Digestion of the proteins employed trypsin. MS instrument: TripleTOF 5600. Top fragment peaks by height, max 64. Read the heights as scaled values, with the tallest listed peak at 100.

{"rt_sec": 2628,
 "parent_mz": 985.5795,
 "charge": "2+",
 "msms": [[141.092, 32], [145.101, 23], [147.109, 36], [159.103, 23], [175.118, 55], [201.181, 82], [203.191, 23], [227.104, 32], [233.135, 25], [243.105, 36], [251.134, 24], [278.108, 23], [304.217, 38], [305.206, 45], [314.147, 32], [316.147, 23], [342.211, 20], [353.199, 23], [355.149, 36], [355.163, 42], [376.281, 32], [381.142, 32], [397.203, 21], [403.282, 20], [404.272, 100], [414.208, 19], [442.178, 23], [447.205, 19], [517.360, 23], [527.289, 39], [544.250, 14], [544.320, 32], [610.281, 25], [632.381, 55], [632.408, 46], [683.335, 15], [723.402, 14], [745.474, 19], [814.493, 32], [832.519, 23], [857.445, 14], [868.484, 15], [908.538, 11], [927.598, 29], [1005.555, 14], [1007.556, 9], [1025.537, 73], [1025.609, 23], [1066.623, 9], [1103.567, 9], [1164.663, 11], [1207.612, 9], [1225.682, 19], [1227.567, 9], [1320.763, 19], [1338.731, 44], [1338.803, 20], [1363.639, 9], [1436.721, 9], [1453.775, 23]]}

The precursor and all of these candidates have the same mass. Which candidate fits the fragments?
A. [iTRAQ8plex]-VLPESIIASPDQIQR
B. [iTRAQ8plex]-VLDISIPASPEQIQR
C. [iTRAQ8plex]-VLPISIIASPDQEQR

Option B.

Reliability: almost certain
Annotated peaks: 175.12 = y1; 316.15 = int(DIS); 376.28 = a1; 517.36 = b2; 527.29 = y4-NH3; 544.32 = y4; 610.28 = int(PASPEQ); 632.38 = b3; 745.47 = b4; 814.49 = b5-H2O; 832.52 = b5; 857.45 = y7; 1025.54 = y9; 1338.73 = y12; 1436.72 = y13-NH3; 1453.78 = y13